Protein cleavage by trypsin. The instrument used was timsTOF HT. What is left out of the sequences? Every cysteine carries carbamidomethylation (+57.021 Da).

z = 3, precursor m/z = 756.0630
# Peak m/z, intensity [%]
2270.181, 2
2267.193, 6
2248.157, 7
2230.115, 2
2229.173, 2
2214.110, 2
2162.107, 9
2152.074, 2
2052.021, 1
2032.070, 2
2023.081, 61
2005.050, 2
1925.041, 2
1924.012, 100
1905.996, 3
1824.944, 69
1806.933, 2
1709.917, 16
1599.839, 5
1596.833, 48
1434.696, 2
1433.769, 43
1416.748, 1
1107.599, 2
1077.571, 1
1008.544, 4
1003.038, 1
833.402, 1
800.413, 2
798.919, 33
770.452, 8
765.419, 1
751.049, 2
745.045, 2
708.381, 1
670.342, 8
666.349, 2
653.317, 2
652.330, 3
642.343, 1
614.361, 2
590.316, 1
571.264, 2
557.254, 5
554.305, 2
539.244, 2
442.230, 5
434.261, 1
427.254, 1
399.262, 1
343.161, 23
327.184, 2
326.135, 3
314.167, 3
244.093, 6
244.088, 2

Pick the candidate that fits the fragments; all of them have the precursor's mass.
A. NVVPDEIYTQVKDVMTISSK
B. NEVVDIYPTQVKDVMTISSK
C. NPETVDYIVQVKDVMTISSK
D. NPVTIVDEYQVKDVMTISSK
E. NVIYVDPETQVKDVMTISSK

NEVVDIYPTQVKDVMTISSK, option B.

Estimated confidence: 99%
Fragment assignments:
y4	434.261
y6 +MT	666.349
y7 +V	765.419
y9 +KD	1008.544
y10 +V	1107.599
y10^2	554.305
y13 +PTQ	1433.769
y14 +Y	1596.833
y14^2	798.919
y15 +I	1709.917
y16 +D	1824.944
y17 +V	1924.012
y18 +V	2023.081
b2 +NE	244.093
b3 +V	343.161
b4 +V	442.230
b5 +D	557.254
b6 +I	670.342
b7 +Y	833.402
y13-NH3	1416.748
y13-H2O^2	708.381
y16-H2O	1806.933
y17-H2O	1905.996
y18-H2O^2	1003.038
b3-NH3	326.135
b5-H2O	539.244
b6-H2O	652.330
b6-NH3	653.317
a6	642.343
VVDI internal	427.254